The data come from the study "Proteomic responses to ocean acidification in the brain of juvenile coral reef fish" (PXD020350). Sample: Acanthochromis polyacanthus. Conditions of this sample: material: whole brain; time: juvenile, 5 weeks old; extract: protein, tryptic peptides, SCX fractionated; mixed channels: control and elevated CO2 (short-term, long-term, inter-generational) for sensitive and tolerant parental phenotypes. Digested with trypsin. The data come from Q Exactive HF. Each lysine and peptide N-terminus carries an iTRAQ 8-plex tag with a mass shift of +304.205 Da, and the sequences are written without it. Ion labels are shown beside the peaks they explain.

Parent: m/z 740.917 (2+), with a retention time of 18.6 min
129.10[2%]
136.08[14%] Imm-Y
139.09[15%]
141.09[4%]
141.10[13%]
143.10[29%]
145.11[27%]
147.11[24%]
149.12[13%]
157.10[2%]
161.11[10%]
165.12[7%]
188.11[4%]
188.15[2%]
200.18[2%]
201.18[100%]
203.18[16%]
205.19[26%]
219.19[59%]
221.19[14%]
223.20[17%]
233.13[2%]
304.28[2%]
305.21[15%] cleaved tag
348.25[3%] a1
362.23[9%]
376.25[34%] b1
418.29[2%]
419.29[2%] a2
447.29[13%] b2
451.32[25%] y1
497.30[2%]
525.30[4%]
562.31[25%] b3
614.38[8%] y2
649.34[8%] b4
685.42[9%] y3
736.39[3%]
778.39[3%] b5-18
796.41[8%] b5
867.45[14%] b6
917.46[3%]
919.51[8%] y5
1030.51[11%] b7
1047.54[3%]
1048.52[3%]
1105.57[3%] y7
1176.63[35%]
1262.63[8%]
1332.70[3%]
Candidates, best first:
1) AADSFAYK (0.99)
PTMs: only the fixed ones | Calculated mass: 1479.8183 Da | Share of listed intensity explained: 30% | Source protein: Parvalbumin (A0A3Q1G135) | Position in protein: 21-28 | Protein's organism: Acanthochromis polyacanthus